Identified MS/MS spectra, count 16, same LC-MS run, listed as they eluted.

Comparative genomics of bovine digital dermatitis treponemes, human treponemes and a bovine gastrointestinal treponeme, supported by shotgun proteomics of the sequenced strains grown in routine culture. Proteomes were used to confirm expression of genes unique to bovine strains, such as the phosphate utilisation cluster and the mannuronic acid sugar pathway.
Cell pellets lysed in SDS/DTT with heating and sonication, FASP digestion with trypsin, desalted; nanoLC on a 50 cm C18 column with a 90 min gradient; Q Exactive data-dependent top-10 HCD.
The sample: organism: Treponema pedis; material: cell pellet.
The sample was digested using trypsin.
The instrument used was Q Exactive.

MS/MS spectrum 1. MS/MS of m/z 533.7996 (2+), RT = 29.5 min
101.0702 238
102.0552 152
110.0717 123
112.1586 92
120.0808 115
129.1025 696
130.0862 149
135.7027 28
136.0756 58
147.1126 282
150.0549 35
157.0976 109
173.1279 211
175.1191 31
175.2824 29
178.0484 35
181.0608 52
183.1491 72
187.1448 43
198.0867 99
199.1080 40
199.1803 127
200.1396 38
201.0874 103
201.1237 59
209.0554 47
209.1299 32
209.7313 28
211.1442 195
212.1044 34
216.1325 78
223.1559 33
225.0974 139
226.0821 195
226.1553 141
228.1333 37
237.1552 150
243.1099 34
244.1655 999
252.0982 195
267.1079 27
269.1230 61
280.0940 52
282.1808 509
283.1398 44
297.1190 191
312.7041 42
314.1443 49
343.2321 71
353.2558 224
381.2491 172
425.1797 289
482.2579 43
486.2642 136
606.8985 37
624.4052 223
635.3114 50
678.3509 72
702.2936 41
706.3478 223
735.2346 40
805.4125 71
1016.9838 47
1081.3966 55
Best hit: QNAEPLAVPK
Match probability: 0.99
Fragment annotation: {"a1": 101.0702, "imm. E": 102.0552, "y1-H2O": 129.1025, "y1-NH3": 130.0862, "y1": 147.1126, "b2-H2O": 225.0974, "b2-NH3": 226.0821, "y2-H2O": 226.1553, "b2": 243.1099, "y2": 244.1655, "PLA internal": 282.1808, "b3-NH3": 297.1190, "y6++": 312.7041, "b3": 314.1443, "y3": 343.2321, "PLAV internal": 381.2491, "b4-H2O": 425.1797, "y6": 624.4052, "b6-H2O": 635.3114, "b7-H2O": 706.3478, "b8-H2O": 805.4125}

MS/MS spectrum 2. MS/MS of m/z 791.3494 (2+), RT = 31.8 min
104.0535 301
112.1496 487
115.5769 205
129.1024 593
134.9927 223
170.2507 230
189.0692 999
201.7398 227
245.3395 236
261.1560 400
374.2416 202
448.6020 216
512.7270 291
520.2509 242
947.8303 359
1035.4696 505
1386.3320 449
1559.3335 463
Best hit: MGASEAGC[Carbamidomethyl]SDELINK
Match probability: 0.90
Fragment annotation: {"imm. M": 104.0535, "y1-H2O": 129.1024, "b2": 189.0692, "y2": 261.1560, "y3": 374.2416, "y9": 1035.4696}

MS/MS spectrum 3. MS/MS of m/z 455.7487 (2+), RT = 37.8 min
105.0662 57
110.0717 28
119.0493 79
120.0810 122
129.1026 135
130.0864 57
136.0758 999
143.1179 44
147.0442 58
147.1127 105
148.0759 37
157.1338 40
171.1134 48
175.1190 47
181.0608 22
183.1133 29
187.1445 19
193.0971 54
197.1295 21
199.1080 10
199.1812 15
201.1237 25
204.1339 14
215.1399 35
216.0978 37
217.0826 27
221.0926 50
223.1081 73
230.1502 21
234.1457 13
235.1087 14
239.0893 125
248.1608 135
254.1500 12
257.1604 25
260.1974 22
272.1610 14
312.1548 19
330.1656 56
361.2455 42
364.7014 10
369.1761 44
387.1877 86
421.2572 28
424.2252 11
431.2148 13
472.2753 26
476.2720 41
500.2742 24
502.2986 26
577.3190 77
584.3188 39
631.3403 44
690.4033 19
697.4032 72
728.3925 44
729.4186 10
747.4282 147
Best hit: YGLTDITK
Match probability: 0.99
Fragment annotation: {"y1-H2O": 129.1026, "y1-NH3": 130.0864, "imm. Y": 136.0758, "GL-CO internal": 143.1179, "y1": 147.1127, "GL internal": 171.1134, "LT-CO internal": 187.1445, "a2": 193.0971, "LT-H2O internal": 197.1295, "LT internal": 215.1399, "TD internal": 217.0826, "b2": 221.0926, "y2-H2O": 230.1502, "y2": 248.1608, "GLT-H2O internal": 254.1500, "GLT internal": 272.1610, "LTD-H2O internal": 312.1548, "LTD internal": 330.1656, "y3": 361.2455, "GLTD internal": 387.1877, "TDIT internal": 431.2148, "y4": 476.2720, "y5": 577.3190, "y6": 690.4033, "y7-H2O": 729.4186, "y7": 747.4282}

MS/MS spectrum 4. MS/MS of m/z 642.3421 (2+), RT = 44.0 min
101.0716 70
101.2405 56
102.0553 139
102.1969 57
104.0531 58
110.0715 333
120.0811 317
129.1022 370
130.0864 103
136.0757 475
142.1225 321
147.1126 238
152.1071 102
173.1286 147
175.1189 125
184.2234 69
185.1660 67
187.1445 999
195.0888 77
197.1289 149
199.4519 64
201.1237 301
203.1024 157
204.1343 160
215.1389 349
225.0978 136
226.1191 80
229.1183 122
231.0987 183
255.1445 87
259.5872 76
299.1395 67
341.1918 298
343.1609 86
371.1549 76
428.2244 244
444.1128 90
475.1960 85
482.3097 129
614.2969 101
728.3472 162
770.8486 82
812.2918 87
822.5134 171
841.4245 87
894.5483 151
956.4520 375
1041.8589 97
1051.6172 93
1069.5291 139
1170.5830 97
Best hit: LTIDLNWSHGK
Match probability: 0.99
Fragment annotation: {"imm. H": 110.0715, "y1-H2O": 129.1022, "y1-NH3": 130.0864, "y1": 147.1126, "a2": 187.1445, "HG internal": 195.0888, "b2-H2O": 197.1289, "ID-CO internal": 201.1237, "y2": 204.1343, "b2": 215.1389, "SH internal": 225.0978, "ID internal": 229.1183, "y5-NH3++": 299.1395, "y3": 341.1918, "DLN internal": 343.1609, "y4": 428.2244, "y5": 614.2969, "y6": 728.3472, "y7": 841.4245, "y8": 956.4520, "y9": 1069.5291, "y10": 1170.5830}

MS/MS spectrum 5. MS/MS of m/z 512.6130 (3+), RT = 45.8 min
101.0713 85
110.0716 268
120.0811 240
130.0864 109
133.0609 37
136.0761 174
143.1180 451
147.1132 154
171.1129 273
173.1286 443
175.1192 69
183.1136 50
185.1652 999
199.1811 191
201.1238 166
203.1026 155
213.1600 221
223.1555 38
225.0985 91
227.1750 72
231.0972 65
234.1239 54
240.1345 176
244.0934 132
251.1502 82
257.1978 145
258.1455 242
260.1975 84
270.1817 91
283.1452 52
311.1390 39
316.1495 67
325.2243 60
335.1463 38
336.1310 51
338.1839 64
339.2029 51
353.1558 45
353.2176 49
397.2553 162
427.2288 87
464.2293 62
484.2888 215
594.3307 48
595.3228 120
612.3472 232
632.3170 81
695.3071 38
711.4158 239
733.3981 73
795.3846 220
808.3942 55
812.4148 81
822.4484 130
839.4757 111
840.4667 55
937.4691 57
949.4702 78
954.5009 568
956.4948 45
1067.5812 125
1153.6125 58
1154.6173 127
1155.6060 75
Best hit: IIVNFTDGREPFK
Match probability: 0.90
Fragment annotation: {"imm. F": 120.0811, "y1-NH3": 130.0864, "y1": 147.1132, "a2": 199.1811, "b2": 227.1750, "y6": 733.3981, "y8": 949.4702}
Further peaks fit a co-eluting peptide: LVGLSIDQVQSHLK (3+), giving b2 213.1600, y2 260.1975, b3 270.1817, y3 397.2553, y4 484.2888, y5 612.3472, y6 711.4158, y7 839.4757, y8 954.5009, y9 1067.5812, y10 1154.6173

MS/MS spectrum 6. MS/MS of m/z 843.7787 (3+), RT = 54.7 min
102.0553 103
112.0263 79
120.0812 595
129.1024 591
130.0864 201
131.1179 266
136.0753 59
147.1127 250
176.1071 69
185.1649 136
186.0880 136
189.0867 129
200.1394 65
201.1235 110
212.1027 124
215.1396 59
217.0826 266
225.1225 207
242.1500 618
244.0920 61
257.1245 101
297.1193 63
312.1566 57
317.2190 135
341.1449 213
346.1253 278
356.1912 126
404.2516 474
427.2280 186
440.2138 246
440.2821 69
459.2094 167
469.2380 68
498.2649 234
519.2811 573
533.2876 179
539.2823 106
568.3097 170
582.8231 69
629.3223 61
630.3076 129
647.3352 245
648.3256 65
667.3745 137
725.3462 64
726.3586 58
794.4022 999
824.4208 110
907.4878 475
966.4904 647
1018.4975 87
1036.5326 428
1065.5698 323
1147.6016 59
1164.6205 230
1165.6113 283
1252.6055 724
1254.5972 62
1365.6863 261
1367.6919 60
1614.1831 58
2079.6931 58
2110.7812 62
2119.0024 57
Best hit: IQNAAKPNEVVISEELFQDSGIK
Match probability: 0.99
Fragment annotation: {"imm. E": 102.0553, "imm. F": 120.0812, "y1-H2O": 129.1024, "y1-NH3": 130.0864, "y1": 147.1127, "NA internal": 186.0880, "SE-CO internal": 189.0867, "AK internal": 200.1394, "IS internal": 201.1235, "PN internal": 212.1027, "SE internal": 217.0826, "b2-NH3": 225.1225, "b2": 242.1500, "NE internal": 244.0920, "NAA internal": 257.1245, "y3": 317.2190, "PNE internal": 341.1449, "SEE internal": 346.1253, "b3": 356.1912, "y4": 404.2516, "b4": 427.2280, "PNEV internal": 440.2138, "ISEE internal": 459.2094, "KPNE internal": 469.2380, "b5": 498.2649, "y5": 519.2811, "b10++": 533.2876, "PNEVV internal": 539.2823, "b11++": 582.8231, "y6-H2O": 629.3223, "y6-NH3": 630.3076, "y6": 647.3352, "y7": 794.4022, "y8": 907.4878, "b9": 966.4904, "y9": 1036.5326, "b10": 1065.5698, "b11-NH3": 1147.6016, "b11": 1164.6205, "y11": 1252.6055, "y12": 1365.6863}

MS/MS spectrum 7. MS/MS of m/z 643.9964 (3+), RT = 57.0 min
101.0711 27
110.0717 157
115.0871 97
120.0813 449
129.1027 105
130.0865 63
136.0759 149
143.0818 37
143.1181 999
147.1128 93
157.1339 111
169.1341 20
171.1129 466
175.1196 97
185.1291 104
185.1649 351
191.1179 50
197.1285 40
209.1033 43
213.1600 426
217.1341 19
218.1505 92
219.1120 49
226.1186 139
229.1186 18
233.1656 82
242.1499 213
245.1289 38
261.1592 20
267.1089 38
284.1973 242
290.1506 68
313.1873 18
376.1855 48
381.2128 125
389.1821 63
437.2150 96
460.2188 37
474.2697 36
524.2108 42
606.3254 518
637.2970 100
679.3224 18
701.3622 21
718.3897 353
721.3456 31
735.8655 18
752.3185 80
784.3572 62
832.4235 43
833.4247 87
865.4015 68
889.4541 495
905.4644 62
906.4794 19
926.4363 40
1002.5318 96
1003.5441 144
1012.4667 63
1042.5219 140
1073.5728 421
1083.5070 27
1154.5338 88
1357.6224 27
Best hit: GIAAFIDAEHALDPQYAK
Match probability: 0.99
Fragment annotation: {"imm. Q": 101.0711, "imm. H": 110.0717, "AA-CO internal": 115.0871, "imm. F": 120.0813, "y1-H2O": 129.1027, "y1-NH3": 130.0865, "imm. Y": 136.0759, "AA internal": 143.0818, "a2": 143.1181, "y1": 147.1128, "IA-CO internal": 157.1339, "b2": 171.1129, "IA internal": 185.1291, "AF-CO internal": 191.1179, "HA internal": 209.1033, "y2": 218.1505, "AF internal": 219.1120, "PQ internal": 226.1186, "ID internal": 229.1186, "FI-CO internal": 233.1656, "b3": 242.1499, "FI internal": 261.1592, "EH internal": 267.1089, "AAF internal": 290.1506, "b4": 313.1873, "FID internal": 376.1855, "y3": 381.2128, "PQY internal": 389.1821, "HALD internal": 437.2150, "PQYA internal": 460.2188, "y5": 606.3254, "y12++": 679.3224, "y6": 721.3456, "y13++": 735.8655, "y8": 905.4644, "y9": 1042.5219}
Further peaks fit a co-eluting peptide: VIAIGNPFGLER (2+), giving y1 175.1196, b2 213.1600, b3 284.1973, y4 474.2697, y6 718.3897, y8 889.4541, y9 1002.5318, y10 1073.5728

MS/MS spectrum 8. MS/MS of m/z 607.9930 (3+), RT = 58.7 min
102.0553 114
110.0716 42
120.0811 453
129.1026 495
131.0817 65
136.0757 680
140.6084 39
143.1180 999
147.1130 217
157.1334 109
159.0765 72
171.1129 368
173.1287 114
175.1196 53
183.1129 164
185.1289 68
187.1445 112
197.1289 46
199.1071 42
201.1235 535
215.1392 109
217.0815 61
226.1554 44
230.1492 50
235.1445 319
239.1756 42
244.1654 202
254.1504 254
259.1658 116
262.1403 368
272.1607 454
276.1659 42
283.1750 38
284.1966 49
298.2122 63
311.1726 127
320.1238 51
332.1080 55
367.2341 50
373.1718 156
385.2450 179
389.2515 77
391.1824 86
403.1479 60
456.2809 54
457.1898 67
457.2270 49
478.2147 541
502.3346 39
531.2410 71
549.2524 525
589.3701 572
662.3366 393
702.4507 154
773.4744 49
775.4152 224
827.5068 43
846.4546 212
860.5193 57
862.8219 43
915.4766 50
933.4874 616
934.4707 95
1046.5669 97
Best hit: TKPETEFESAISILTR
Match probability: 0.90
Fragment annotation: {"imm. E": 102.0553, "imm. F": 120.0811, "y1": 175.1196, "b2": 230.1492, "y2": 276.1659, "y3": 389.2515, "y4": 502.3346, "y5": 589.3701, "y6": 702.4507, "y8": 860.5193}
Further peaks fit a co-eluting peptide: GIISALLASEDK (2+), giving y1 147.1130, b2 171.1129, y2 262.1403, b3 284.1966, y3 391.1824, y4 478.2147, y5 549.2524, y6 662.3366, y7 775.4152, y8 846.4546, y9 933.4874, y10 1046.5669

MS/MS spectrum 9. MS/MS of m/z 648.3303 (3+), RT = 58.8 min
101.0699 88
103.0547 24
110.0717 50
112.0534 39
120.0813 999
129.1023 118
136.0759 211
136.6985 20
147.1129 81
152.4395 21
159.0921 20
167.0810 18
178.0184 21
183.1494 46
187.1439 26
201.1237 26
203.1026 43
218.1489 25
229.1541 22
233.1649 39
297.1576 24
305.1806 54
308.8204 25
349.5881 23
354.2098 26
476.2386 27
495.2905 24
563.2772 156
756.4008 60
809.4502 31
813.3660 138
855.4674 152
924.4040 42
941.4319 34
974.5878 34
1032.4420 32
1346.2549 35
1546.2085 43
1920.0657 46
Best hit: FPIGGGIGGVFQSYSGNSAK
Match probability: 0.90
Fragment annotation: {"imm. Q": 101.0699, "imm. F": 120.0813, "y1-H2O": 129.1023, "imm. Y": 136.0759, "y1": 147.1129, "y2-NH3": 201.1237, "y2": 218.1489, "y3": 305.1806, "y5": 476.2386, "PIGGGI internal": 495.2905, "y6": 563.2772, "b9": 756.4008, "y8": 813.3660, "b10": 855.4674, "y9-NH3": 924.4040, "y9": 941.4319}

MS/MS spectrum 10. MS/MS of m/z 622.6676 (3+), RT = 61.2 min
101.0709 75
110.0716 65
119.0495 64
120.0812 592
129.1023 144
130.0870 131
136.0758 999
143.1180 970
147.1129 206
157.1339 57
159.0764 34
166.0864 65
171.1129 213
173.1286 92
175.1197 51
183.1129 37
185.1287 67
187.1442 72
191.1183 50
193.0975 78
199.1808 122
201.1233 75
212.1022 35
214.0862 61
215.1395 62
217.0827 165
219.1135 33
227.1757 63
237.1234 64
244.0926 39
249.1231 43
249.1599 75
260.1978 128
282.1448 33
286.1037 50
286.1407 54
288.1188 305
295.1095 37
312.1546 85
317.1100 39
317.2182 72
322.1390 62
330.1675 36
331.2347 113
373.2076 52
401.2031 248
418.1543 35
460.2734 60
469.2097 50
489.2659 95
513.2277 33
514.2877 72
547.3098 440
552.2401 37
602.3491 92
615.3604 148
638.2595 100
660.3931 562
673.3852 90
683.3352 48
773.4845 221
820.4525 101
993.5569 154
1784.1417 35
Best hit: GLGGSDTLATGYIISEAIK
Match probability: 0.99
Fragment annotation: {"y1-H2O": 129.1023, "y1-NH3": 130.0870, "imm. Y": 136.0758, "a2": 143.1180, "y1": 147.1129, "LA-CO internal": 157.1339, "TG internal": 159.0764, "b2": 171.1129, "IS-CO internal": 173.1286, "IS-H2O internal": 183.1129, "LA internal": 185.1287, "TL-CO internal": 187.1442, "II-CO internal": 199.1808, "IS internal": 201.1233, "TL internal": 215.1395, "DT internal": 217.0827, "II internal": 227.1757, "y2": 260.1978, "SEA internal": 288.1188, "DTL-H2O internal": 312.1546, "GGSD internal": 317.1100, "TGY internal": 322.1390, "DTL internal": 330.1675, "y3": 331.2347, "DTLA internal": 401.2031, "y4": 460.2734, "b6-H2O": 469.2097, "y5": 547.3098, "y6": 660.3931, "b8-H2O": 683.3352, "y7": 773.4845, "y9": 993.5569}

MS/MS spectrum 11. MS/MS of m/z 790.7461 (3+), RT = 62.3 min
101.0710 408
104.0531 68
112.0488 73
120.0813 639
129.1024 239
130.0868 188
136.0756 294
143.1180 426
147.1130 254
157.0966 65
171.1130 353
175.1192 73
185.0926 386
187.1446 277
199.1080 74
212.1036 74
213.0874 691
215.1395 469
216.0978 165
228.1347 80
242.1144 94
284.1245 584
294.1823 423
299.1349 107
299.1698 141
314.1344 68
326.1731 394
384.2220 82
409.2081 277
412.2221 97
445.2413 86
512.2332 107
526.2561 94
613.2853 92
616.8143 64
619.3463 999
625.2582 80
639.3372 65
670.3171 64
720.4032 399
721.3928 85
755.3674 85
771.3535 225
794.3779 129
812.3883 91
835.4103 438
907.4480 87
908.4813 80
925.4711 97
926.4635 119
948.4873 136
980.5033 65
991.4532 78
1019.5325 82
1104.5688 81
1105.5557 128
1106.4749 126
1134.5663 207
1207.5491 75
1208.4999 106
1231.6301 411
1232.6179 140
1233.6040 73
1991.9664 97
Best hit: AVQTGGPSGGIITPDALDTPIDFK
Match probability: 0.99
Fragment annotation: {"imm. Q": 101.0710, "imm. F": 120.0813, "y1-H2O": 129.1024, "y1-NH3": 130.0868, "a2": 143.1180, "y1": 147.1130, "PS-CO internal": 157.0966, "b2": 171.1130, "PS internal": 185.0926, "IT-CO internal": 187.1446, "TP internal": 199.1080, "GGP internal": 212.1036, "PD internal": 213.0874, "IT internal": 215.1395, "TGG internal": 216.0978, "VQ internal": 228.1347, "GPS internal": 242.1144, "PDA internal": 284.1245, "y2": 294.1823, "GGPS internal": 299.1349, "b3": 299.1698, "TPD internal": 314.1344, "PID internal": 326.1731, "y3": 409.2081, "PDALD internal": 512.2332, "PDALDT internal": 613.2853, "y5": 619.3463, "y6": 720.4032, "b9": 755.3674, "b10-H2O": 794.3779, "b10": 812.3883, "y7": 835.4103, "b11-H2O": 907.4480, "b11": 925.4711, "y8": 948.4873, "y9": 1019.5325, "y10": 1134.5663, "y11": 1231.6301}

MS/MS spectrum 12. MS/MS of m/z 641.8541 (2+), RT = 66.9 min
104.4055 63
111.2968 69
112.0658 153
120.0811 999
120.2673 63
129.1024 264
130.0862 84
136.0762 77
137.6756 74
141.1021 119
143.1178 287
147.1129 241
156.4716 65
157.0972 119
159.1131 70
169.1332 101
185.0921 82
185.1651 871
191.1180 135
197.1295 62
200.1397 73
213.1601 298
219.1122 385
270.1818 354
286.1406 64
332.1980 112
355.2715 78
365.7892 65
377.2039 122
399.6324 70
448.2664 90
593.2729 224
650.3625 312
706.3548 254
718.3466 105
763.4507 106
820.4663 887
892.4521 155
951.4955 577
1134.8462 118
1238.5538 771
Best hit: FAIMGLGTFGIR
Match probability: 0.90
Fragment annotation: {"imm. F": 120.0811, "a2": 191.1180, "b2": 219.1122, "b3": 332.1980, "y6": 650.3625, "y7": 763.4507, "y8": 820.4663, "y9": 951.4955}

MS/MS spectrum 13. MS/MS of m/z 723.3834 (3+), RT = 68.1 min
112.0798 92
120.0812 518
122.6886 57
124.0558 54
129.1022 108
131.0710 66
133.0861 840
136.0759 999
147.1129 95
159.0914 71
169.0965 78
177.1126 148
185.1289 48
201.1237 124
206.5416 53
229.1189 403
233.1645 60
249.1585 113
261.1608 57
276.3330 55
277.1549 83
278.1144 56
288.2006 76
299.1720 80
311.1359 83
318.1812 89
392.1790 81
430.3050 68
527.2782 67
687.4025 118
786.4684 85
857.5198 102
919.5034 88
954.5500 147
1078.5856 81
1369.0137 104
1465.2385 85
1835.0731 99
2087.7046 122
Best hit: VEYLGFIYNDPAVEQAVLK
Match probability: 0.90
Fragment annotation: {"imm. F": 120.0812, "y1-H2O": 129.1022, "imm. Y": 136.0759, "y1": 147.1129, "PA internal": 169.0965, "a2": 201.1237, "b2": 229.1189, "FI-CO internal": 233.1645, "YL-CO internal": 249.1585, "FI internal": 261.1608, "YL internal": 277.1549, "YN internal": 278.1144, "QAV internal": 299.1720, "LGF internal": 318.1812, "b3": 392.1790, "y4": 430.3050, "y6": 687.4025, "y7": 786.4684, "y8": 857.5198, "y9": 954.5500}

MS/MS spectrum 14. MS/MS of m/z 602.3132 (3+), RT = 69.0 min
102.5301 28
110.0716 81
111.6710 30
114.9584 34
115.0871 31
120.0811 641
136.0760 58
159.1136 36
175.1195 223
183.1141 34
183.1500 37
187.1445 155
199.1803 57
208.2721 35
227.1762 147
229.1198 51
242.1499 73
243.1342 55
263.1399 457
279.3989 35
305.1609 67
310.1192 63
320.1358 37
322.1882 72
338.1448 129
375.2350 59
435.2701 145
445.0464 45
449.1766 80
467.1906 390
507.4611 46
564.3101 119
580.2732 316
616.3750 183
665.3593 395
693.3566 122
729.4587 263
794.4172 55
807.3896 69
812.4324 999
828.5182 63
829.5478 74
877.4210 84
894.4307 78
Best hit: C[Carbamidomethyl]QGGFC[Carbamidomethyl]GPLVLQILSR
Match probability: 0.90
Fragment annotation: {"imm. F": 120.0811, "y1": 175.1195, "y3": 375.2350, "y5": 616.3750, "y6": 729.4587, "y7": 828.5182}

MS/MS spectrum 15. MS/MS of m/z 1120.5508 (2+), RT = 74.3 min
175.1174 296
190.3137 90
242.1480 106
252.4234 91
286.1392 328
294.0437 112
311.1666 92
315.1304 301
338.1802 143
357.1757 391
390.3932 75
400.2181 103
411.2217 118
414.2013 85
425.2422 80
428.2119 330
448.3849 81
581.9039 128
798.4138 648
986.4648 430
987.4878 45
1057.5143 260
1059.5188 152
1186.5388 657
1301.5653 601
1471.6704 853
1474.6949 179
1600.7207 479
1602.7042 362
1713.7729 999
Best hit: AGLDAVIEGIDEAGMPYSIYR
Match probability: 0.99
Fragment annotation: {"y1": 175.1174, "b3": 242.1480, "GLD internal": 286.1392, "y2": 338.1802, "b4": 357.1757, "a5": 400.2181, "b5": 428.2119, "y6": 798.4138, "y8": 986.4648, "y9": 1057.5143, "y10": 1186.5388, "y11": 1301.5653, "y13": 1471.6704, "y14": 1600.7207, "y15": 1713.7729}

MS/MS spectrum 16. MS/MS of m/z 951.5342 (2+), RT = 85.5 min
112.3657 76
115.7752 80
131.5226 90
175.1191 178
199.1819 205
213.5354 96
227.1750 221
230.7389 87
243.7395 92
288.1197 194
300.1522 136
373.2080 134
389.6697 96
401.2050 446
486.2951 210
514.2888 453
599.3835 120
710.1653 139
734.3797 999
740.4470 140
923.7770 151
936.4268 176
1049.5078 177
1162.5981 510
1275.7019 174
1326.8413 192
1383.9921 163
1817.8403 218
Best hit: LLTDALILLSDFPSLDR
Match probability: 0.99
Fragment annotation: {"y1": 175.1191, "a2": 199.1819, "b2": 227.1750, "TDA internal": 288.1197, "DAL internal": 300.1522, "b5": 514.2888, "y6": 734.3797, "b7": 740.4470, "y8": 936.4268, "y9": 1049.5078, "y10": 1162.5981, "y11": 1275.7019}